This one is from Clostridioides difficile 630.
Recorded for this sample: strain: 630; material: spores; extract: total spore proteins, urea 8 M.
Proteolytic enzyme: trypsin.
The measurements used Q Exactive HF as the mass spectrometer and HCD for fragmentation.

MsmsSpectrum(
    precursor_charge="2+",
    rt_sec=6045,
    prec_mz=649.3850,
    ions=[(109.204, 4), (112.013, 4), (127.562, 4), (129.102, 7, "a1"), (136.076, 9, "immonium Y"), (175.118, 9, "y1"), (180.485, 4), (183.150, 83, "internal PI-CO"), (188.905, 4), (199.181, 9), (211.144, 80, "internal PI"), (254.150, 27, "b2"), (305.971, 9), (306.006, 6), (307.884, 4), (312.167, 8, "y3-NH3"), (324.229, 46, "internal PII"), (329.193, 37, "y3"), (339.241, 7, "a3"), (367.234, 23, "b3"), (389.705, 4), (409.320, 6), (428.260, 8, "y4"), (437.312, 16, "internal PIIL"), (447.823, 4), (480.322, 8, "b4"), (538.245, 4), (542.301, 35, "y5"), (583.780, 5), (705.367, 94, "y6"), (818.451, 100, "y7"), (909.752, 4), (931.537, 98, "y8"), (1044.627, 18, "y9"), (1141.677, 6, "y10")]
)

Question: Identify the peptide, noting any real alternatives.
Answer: (carb)-LPIILYNVPGR (probable, 90%)